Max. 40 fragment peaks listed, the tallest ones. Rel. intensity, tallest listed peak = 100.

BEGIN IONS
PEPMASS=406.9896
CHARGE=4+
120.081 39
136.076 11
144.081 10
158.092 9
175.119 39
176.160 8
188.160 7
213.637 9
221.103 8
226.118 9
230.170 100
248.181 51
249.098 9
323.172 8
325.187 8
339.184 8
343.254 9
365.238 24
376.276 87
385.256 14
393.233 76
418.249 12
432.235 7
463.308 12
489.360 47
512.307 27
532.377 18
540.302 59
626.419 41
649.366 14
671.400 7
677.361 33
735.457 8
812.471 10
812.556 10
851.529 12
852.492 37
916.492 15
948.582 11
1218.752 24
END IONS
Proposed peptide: [TMT6plex]-YFHPPQHLK[TMT6plex] (0.99)
Modified residues: a TMT 6/10/11-plex tag on the N-terminus and a TMT 6/10/11-plex tag on K9
Matched intensity: 64%
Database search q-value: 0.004
Order not shown by the fragments: P5-Q6
Fragment ions:
| m/z | ion |
|---|---|
| 120.081 | immonium F |
| 136.076 | immonium Y |
| 226.118 | PQ internal |
| 230.170 | tag ion |
| 323.172 | PPQ internal |
| 339.184 | b3^2 |
| 365.238 | a1 |
| 376.276 | y1 |
| 393.233 | b1 |
| 489.360 | y2 |
| 512.307 | a2 |
| 540.302 | b2 |
| 626.419 | y3 |
| 649.366 | a3 |
| 677.361 | b3 |
| 851.529 | y5 |
| 948.582 | y6 |

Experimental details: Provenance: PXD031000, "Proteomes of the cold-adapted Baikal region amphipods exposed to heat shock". Conditions of this sample: organism: Eulimnogammarus cyaneus; material: whole body; mixed conditions: heat shock (24.6 °C, 24 h), control 6 °C before and after exposition, pooled reference. Protease for the digest: trypsin. Run on Q Exactive. Fragment peaks have been charge-reduced to 1+ wherever their charge could be determined.